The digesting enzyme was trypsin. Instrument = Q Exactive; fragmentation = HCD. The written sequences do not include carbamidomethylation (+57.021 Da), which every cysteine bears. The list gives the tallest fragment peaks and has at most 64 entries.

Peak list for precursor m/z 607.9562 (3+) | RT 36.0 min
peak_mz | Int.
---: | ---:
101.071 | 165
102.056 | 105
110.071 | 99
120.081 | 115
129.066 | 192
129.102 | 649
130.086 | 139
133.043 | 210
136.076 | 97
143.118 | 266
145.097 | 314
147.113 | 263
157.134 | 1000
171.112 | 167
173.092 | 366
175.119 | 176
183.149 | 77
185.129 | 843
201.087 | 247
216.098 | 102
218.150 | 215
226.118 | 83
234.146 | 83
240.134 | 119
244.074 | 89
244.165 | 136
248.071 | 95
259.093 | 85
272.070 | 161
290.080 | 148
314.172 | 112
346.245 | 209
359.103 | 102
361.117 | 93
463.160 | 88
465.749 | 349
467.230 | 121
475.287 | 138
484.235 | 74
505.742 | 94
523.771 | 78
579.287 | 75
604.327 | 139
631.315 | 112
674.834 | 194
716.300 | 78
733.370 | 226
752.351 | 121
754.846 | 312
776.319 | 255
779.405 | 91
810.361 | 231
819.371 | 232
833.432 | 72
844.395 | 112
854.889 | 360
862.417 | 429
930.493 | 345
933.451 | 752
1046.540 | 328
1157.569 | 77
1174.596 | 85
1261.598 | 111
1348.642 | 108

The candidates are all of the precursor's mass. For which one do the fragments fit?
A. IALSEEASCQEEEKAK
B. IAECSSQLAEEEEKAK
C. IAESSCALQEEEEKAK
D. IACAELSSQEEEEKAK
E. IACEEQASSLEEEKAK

B
Tally of matched b and y ions: 9 for A, 20 for B, 13 for C, 10 for D and 11 for E.

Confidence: confident
Explained peaks: y1 at 147.113, y2 at 218.150, y3 at 346.245, y4 at 475.287, y5 at 604.327, y6 at 733.370, y7 at 862.417, y8 at 933.451, y8(2+) at 467.230, y9 at 1046.540, y9(2+) at 523.771, y10 at 1174.596, y11(2+) at 631.315, y12(2+) at 674.834, y13(2+) at 754.846, y14(2+) at 819.371, y15(2+) at 854.889, b2 at 185.129, b3 at 314.172, b7 at 776.319, y1-H2O at 129.102, y1-NH3 at 130.086, y10-NH3 at 1157.569, y10-NH3(2+) at 579.287, y14-H2O(2+) at 810.361, a2 at 157.134, internal AE-CO at 173.092, internal AE at 201.087, internal SQ at 216.098, internal CS at 248.071, internal EE at 259.093, internal EC-H2O at 272.070, internal EC at 290.080, internal AEC at 361.117, internal CSSQ at 463.160, imm. Q at 101.071, imm. E at 102.056, imm. C(cam) at 133.043